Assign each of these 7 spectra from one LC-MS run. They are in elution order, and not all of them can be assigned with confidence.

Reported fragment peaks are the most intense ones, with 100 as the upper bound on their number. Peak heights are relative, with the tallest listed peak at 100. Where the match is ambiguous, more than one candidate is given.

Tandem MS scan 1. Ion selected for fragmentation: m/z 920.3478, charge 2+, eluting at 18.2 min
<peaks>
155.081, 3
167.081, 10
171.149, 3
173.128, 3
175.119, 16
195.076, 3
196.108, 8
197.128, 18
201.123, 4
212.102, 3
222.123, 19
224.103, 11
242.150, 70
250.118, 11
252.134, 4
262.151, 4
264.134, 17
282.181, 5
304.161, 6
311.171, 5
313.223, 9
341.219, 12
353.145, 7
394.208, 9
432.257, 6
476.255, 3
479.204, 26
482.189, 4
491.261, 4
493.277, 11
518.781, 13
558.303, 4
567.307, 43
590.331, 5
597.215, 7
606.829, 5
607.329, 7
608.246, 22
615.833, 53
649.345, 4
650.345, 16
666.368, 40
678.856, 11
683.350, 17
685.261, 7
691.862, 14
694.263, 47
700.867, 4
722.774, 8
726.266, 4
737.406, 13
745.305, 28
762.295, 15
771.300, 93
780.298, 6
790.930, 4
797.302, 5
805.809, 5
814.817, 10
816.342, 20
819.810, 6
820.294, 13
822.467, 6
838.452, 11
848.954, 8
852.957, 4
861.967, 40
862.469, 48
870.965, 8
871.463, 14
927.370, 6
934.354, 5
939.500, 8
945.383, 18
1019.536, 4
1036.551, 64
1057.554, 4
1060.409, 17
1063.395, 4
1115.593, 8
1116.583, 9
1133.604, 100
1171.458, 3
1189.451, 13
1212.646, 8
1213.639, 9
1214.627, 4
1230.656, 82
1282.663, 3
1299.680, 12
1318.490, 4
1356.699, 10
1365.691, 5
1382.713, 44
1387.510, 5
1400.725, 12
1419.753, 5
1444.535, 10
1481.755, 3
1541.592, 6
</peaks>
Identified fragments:
- 771.300: y14-H3PO4²⁺
- 694.263: y12-H3PO4²⁺
- 745.305: y6
- 479.204: y4
- 608.246: y5
- 816.342: y7
- 945.383: y8
- 1060.409: y9
- 175.119: y1
- 1189.451: y10
- 820.294: y14²⁺
- 1444.535: y13-H3PO4
- 814.817: y15-H3PO4²⁺
- 722.774: y13-H3PO4²⁺
- 1541.592: y14-H3PO4
- 927.370: y8-H2O
- 1387.510: y12-H3PO4
- 201.123: b2
- 262.151: y2
- 1318.490: y11
- 173.128: a2
Likeliest peptide: LSPGS(ph)EEDEAHEGC(cam)SR (prob. 0.99)
Neutral mass: 1838.681 Da

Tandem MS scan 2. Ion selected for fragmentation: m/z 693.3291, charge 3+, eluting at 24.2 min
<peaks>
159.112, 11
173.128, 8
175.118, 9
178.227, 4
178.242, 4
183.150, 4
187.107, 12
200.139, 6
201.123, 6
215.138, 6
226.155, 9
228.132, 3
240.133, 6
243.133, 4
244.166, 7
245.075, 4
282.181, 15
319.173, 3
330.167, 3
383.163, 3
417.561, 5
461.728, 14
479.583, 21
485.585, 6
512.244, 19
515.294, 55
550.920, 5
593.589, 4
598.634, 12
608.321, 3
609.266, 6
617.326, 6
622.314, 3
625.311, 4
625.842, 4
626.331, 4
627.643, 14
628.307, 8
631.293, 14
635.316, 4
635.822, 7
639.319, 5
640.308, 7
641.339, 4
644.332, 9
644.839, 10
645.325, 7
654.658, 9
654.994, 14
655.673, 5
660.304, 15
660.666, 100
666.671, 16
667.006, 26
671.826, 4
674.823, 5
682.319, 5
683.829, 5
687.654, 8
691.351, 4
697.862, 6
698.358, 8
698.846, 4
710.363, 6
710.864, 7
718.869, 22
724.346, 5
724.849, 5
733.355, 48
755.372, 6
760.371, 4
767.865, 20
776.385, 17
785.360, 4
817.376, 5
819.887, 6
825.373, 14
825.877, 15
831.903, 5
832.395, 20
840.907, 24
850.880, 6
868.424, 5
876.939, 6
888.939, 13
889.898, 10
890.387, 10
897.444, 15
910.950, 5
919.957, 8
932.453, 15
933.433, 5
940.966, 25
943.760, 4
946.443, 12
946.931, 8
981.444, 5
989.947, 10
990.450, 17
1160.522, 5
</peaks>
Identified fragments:
- 660.666: prec-H3PO4³⁺
- 515.294: y5
- 733.355: b14-H3PO4²⁺
- 940.966: y18-H3PO4²⁺
- 840.907: y16-H3PO4²⁺
- 718.869: y14-H3PO4²⁺
- 767.865: y14²⁺
- 990.450: y18²⁺ isotope
- 776.385: y15-H3PO4²⁺
- 825.877: y15²⁺ isotope
- 660.304: y18³⁺
- 282.181: b3-H2O
- 897.444: y17-H3PO4²⁺
- 631.293: y17³⁺
- 825.373: y15²⁺
- 187.107: b2
- 946.443: y17²⁺
- 159.112: a2
- 989.947: y18²⁺
- 889.898: y16²⁺
- 175.118: y1
- 173.128: internal SL-CO
- 687.654: prec-NH3³⁺
- 201.123: internal SL
- 215.138: internal LE-CO
- 981.444: y18-NH3²⁺
- 674.823: y12²⁺
- 639.319: y11²⁺
- 698.846: b13²⁺
- 625.842: y12-H3PO4²⁺
- 641.339: y7-H3PO4
- 243.133: internal LE
- 245.075: internal EN(deam)
- 319.173: y3
- 330.167: internal SLE
Likeliest peptide: VSLEN(deam)GEAPRERGS(ph)PVSGR (prob. 0.90)
Neutral mass: 2076.965 Da

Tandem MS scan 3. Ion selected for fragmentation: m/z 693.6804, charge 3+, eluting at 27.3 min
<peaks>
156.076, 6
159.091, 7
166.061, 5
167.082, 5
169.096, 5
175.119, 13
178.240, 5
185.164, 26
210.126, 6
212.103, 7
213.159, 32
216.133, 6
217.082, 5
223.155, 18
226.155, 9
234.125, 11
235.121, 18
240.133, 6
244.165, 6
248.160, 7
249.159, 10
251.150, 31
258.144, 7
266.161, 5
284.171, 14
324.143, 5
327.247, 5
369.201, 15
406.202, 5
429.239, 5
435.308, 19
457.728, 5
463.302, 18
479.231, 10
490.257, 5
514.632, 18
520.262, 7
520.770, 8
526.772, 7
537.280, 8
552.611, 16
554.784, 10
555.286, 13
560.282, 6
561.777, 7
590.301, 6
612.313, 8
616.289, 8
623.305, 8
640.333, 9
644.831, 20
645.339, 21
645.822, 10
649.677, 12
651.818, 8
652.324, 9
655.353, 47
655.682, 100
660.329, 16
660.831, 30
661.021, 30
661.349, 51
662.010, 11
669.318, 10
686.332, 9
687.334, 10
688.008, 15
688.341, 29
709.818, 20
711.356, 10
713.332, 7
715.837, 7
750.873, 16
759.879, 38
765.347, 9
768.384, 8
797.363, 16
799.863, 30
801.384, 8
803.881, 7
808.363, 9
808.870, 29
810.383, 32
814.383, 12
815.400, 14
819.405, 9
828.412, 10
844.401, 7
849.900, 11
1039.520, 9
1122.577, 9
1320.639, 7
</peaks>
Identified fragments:
- 213.159: b2
- 660.831: y11-H3PO4²⁺ isotope
- 688.341: b12-NH3²⁺
- 808.870: y13²⁺ isotope
- 185.164: a2
- 435.308: a4
- 463.302: b4
- 797.363: y6-NH3
- 660.329: y11-H3PO4²⁺
- 284.171: y2
- 555.286: y9-H3PO4²⁺ isotope
- 814.383: y6
- 554.784: y9-H3PO4²⁺
- 687.334: prec-H2O³⁺
- 686.332: y5
- 1039.520: y8
- 808.363: y13²⁺
- 159.091: immonium W
- 266.161: y2-H2O
Likeliest peptide: VILHPTPNS(ph)PKQSEWHK at M+1 (prob. 0.70)
Neutral mass: 2078.019 Da (M+1 peak)

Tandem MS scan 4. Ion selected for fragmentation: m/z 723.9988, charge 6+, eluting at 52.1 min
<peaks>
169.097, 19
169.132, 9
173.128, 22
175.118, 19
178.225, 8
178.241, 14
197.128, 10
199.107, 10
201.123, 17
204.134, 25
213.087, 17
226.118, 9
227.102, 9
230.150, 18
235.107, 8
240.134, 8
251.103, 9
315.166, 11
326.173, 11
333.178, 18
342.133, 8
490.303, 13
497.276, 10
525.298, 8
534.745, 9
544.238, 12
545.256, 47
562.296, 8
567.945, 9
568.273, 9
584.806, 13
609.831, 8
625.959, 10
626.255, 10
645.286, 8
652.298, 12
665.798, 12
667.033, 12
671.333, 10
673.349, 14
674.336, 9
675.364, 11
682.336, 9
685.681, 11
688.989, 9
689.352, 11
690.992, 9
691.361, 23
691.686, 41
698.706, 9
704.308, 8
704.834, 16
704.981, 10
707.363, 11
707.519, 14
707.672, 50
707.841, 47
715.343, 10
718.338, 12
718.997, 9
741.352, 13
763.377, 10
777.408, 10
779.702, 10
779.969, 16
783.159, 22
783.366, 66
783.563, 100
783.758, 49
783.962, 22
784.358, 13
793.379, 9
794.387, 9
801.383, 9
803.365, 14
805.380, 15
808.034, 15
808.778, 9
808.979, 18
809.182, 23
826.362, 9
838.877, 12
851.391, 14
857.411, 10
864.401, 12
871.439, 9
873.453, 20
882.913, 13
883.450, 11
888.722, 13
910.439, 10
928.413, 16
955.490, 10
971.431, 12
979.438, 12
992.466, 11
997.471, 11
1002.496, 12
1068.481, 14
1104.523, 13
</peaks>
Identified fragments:
- 545.256: y5
- 204.134: y2
- 173.128: a2
- 873.453: y8
- 333.178: y3
- 201.123: b2
- 673.349: y6
- 1002.496: y9
- 315.166: y3-H2O
- 674.336: y12²⁺
- 609.831: b11²⁺
Likeliest peptide: VTKPDLVHQEAVDKEESY(ph)ESSGEHESLTMESLKPDEGK at M+1 (prob. 0.45)
Neutral mass: 4337.949 Da (M+1 peak)

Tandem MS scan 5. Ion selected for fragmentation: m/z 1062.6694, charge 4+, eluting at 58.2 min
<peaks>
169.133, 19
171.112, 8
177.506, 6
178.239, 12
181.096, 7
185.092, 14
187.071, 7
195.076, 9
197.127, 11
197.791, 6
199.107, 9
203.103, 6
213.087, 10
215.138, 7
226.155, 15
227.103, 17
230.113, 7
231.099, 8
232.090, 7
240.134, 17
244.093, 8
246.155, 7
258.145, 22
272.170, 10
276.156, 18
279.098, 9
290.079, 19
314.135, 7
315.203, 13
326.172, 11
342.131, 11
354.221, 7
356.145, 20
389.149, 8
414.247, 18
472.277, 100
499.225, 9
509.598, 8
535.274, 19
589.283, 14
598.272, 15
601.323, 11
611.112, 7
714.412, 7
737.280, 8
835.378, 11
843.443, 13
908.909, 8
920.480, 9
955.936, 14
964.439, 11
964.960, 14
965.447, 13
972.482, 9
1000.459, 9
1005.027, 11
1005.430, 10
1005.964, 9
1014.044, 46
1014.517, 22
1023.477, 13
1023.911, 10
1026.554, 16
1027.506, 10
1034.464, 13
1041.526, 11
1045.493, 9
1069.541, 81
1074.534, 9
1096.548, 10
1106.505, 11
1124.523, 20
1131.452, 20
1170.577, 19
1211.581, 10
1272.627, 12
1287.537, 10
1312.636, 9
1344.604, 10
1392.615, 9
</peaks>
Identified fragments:
- 472.277: y4
- 1069.541: y9
- 258.145: y2-H2O
- 356.145: internal PEE
- 535.274: y9²⁺
- 1170.577: y10
- 276.156: y2
- 598.272: internal PEELE
- 843.443: y7
- 326.172: internal EPV
- 342.131: b3-H2O
- 601.323: y5
- 213.087: b2-H2O
- 972.482: y8
- 1000.459: b10-H3PO4
- 737.280: b6-NH3
- 231.099: b2
- 244.093: internal GEG
- 714.412: y6
- 203.103: a2
Likeliest peptide: ETEVS(ph)KGSAES(ph)PDEGIT(ph)TTEGEGEC(cam)EQTPEELEPVEK (prob. 0.15); else ETEVS(ph)KGSAES(ph)PDEGITT(ph)TEGEGEC(cam)EQTPEELEPVEK (prob. 0.10); else ETEVSKGS(ph)AES(ph)PDEGIT(ph)TTEGEGEC(cam)EQTPEELEPVEK (prob. 0.10); else ETEVS(ph)KGSAES(ph)PDEGITTT(ph)EGEGEC(cam)EQTPEELEPVEK (prob. 0.10)
Neutral mass: 4246.648 Da

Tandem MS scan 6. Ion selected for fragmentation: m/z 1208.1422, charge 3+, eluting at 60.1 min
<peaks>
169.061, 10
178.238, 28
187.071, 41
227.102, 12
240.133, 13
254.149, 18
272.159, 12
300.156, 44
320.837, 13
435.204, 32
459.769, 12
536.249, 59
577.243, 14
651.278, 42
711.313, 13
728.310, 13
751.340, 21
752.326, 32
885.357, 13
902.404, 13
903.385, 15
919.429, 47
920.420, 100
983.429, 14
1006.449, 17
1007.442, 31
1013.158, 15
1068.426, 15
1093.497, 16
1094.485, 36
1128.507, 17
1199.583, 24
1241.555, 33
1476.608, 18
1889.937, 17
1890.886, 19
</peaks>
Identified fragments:
- 920.420: y9
- 536.249: y5
- 300.156: b3
- 651.278: y6
- 187.071: b2
- 1094.485: y11
- 1241.555: y12
- 752.326: y7
- 435.204: y4
- 1007.442: y10
- 1128.507: b10-NH3
- 1068.426: y20²⁺
- 903.385: y9-NH3
- 902.404: y9-H2O
- 885.357: b15²⁺
- 272.159: a3
- 169.061: b2-H2O
Likeliest peptide: EGILADC(cam)EKET(ph)C(cam)SPVS(ph)EGEEFSSPATN(deam)TC(cam)GAK at M+1 (prob. 0.90)
Neutral mass: 3621.405 Da (M+1 peak)

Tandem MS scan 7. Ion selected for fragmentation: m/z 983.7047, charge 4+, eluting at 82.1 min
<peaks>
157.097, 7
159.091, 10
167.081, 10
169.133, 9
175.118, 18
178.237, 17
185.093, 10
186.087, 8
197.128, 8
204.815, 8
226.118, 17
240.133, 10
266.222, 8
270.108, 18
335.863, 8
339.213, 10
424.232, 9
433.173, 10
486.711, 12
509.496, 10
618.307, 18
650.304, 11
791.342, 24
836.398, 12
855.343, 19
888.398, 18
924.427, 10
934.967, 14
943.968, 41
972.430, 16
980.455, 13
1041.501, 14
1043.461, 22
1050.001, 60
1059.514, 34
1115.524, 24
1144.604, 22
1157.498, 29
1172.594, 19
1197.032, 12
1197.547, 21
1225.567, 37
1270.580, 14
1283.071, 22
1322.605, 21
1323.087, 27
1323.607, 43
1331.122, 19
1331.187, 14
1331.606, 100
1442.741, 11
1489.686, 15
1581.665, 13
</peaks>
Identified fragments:
- 1331.606: y25²⁺
- 1050.001: y20²⁺
- 943.968: y18²⁺
- 1225.567: y23²⁺
- 1059.514: b10-H3PO4
- 1157.498: b10
- 1323.087: y25-NH3²⁺
- 1115.524: y21²⁺
- 1043.461: b9
- 1283.071: y24²⁺
- 1322.605: y25-H2O²⁺
- 1172.594: b11-H3PO4
- 855.343: b7-H2O
- 270.108: internal PN(deam)G
- 175.118: y1
- 972.430: b8
- 1489.686: y15
- 1041.501: y20-NH3²⁺
- 1270.580: b11
- 934.967: y18-H2O²⁺
- 1197.032: y22²⁺
- 486.711: b8²⁺
- 167.081: internal SP-H2O
- 185.093: internal SP
- 339.213: b3-H3PO4
- 433.173: internal PN(deam)GY
- 186.087: internal AN
- 157.097: internal SP-CO
Likeliest peptide: RLS(ph)DSSFVANLPN(deam)GYMPDLQRPESSSSSPASPATER (prob. 0.80); else RLS(ph)DSSFVANLPNGYMPDLQRPESSSSSPASPATER at M+1 (prob. 0.05)
Neutral mass: 3930.790 Da

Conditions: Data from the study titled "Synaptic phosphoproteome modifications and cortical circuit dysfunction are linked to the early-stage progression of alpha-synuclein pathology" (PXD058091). In terms of species, the sample is from Mus musculus. Experimental condition: strain: C57; material: sensorimotor cortex homogenate; treatment: alpha-synuclein preformed fibrils; time: 3 months post-injection; extract: phosphopeptide enrichment (PolyMAC). Protein cleavage by trypsin. Fragmentation by HCD; spectra measured on Orbitrap Fusion Lumos.